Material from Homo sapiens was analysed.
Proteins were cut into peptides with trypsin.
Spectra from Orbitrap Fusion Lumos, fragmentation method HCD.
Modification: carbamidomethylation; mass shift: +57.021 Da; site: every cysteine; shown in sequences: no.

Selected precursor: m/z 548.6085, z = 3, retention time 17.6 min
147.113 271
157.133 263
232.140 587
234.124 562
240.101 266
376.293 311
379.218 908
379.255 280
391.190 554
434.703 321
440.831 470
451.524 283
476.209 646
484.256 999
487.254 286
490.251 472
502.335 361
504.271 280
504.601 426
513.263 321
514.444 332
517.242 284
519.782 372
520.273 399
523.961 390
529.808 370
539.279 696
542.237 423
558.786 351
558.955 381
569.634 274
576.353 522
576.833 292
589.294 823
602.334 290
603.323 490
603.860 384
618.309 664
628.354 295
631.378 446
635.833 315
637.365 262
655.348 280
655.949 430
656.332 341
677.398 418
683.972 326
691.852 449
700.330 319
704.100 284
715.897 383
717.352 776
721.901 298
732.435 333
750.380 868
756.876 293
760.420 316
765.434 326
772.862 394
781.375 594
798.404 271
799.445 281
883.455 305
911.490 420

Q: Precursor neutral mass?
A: The m/z less the proton mass (1.00728), all multiplied by 3, is 1642.804 Da.

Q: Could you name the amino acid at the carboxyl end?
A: Lysine (K).

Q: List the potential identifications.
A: {"NFK(gg)VM(ox)IYQDEVK": "98%"}

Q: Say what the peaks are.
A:
m/z 147.113: y1
m/z 234.124: a2
m/z 391.190: y6(2+)
m/z 490.251: y4
m/z 603.323: b4
m/z 618.309: y5
m/z 691.852: y10(2+)
m/z 756.876: y11-17(2+)
m/z 781.375: y6
m/z 799.445: b6-64